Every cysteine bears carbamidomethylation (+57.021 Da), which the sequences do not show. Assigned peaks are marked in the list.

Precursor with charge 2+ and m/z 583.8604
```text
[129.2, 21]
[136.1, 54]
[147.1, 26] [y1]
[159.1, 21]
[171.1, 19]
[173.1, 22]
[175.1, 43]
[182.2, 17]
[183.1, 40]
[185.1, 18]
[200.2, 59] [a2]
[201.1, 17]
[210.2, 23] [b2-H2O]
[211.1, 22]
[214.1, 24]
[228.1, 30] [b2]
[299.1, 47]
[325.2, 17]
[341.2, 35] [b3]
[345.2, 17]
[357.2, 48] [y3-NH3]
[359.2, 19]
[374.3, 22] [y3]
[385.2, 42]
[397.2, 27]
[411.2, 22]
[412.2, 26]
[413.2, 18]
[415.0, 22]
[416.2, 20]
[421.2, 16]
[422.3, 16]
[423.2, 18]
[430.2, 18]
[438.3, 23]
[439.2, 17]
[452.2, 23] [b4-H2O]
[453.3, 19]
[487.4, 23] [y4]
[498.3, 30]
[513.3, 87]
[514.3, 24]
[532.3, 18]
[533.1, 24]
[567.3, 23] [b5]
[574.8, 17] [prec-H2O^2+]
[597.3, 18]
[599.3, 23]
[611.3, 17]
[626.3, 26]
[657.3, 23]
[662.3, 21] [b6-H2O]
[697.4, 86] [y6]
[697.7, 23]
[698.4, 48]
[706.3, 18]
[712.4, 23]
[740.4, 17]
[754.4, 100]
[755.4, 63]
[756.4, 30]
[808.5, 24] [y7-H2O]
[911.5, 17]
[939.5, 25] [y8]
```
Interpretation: QVIEPILNLK, probability 0.99
Modifications: none
Chemical formula: C54H95N13O15
Monoisotopic mass: 1165.7071 Da
Backbone bonds with an ion: 7 of 9
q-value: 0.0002
Protein match: Bifunctional riboflavin kinase/FMN adenylyltransferase (Tery_1864, Q114F4)
Precursor neutral mass: 1165.706 Da

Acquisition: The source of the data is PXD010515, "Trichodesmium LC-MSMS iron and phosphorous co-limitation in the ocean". Organism: Trichodesmium erythraeum IMS101. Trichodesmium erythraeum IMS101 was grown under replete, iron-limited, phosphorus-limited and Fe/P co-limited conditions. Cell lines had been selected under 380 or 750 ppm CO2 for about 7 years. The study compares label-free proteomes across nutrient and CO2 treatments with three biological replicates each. Sample details: strain: IMS101. Proteins were cut into peptides with trypsin. The instrument was Orbitrap Fusion. The fragment scans are low resolution (about ±0.5 m/z).